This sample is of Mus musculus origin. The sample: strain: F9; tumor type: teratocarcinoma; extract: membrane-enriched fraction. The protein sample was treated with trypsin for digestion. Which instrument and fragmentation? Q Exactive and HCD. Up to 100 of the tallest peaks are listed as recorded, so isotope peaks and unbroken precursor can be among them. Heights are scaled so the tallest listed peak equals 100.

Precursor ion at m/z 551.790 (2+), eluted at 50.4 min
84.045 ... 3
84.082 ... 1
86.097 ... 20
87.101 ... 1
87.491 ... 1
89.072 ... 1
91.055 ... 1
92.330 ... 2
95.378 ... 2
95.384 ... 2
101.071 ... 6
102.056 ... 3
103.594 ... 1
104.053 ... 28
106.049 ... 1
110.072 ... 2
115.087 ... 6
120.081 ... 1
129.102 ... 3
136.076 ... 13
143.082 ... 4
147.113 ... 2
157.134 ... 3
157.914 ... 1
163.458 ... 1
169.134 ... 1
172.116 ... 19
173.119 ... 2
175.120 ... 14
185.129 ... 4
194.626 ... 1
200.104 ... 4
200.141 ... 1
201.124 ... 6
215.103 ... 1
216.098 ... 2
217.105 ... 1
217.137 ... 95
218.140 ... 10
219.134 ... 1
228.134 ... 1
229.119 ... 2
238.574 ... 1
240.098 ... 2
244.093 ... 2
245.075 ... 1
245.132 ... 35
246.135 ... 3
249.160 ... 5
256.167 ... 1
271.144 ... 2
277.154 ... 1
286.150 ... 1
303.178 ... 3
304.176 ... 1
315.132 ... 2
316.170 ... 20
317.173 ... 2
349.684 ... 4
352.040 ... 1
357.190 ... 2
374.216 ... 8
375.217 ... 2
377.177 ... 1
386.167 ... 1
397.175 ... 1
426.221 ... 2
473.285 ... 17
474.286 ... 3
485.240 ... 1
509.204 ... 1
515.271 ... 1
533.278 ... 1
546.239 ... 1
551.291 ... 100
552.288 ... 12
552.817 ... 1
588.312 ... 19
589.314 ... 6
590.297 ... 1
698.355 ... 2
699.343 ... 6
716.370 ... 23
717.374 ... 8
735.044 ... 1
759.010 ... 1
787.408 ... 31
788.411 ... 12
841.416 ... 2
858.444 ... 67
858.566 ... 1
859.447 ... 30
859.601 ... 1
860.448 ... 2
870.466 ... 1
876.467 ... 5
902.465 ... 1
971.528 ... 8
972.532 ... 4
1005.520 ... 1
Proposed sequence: MLAAQDVAQR
Posterior probability: 0.99
Also possible: none close
Calculated mass: 1101.5601 Da
Bond coverage: 9 of 9
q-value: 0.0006
Source protein: Small ribosomal subunit protein uS11 (Rps14, P62264)
Residues: 75-84
Taxon: Mus musculus
Measured neutral mass: 1101.565 Da
Matched peaks:
| m/z | ion |
|---|---|
| 175.120 | y1 |
| 303.178 | y2 |
| 374.216 | y3 |
| 473.285 | y4 |
| 588.312 | y5 |
| 716.370 | y6 |
| 787.408 | y7 |
| 858.444 | y8 |
| 971.528 | y9 |
| 245.132 | b2 |
| 316.170 | b3 |
| 515.271 | b5 |
| 286.150 | y2-NH3 |
| 357.190 | y3-NH3 |
| 698.355 | y6-H2O |
| 699.343 | y6-NH3 |
| 349.684 | y6-H2O^2+ |
| 841.416 | y8-NH3 |
| 217.137 | a2 |
| 115.087 | internal-AA-CO |
| 143.082 | internal-AA |
| 157.134 | internal-LA-CO |
| 185.129 | internal-LA |
| 200.104 | internal-AQ |
| 215.103 | internal-DV |
| 216.098 | internal-QD-CO |
| 244.093 | internal-QD |
| 256.167 | internal-LAA |
| 315.132 | internal-AQD |
| 386.167 | internal-AAQD |
| 84.045 | immonium Q-NH3 |
| 86.097 | immonium L/I |
| 101.071 | immonium Q |
| 104.053 | immonium M |
| 87.101 | immonium L/I 13C |
| 218.140 | a2 13C |
| 246.135 | b2 13C |
| 317.173 | b3 13C |
| 375.217 | y3 13C |
| 474.286 | y4 13C |
| 589.314 | y5 13C |
| 717.374 | y6 13C |
| 788.411 | y7 13C |
| 859.447 | y8 13C |
| 860.448 | y8 13C2 |
| 972.532 | y9 13C |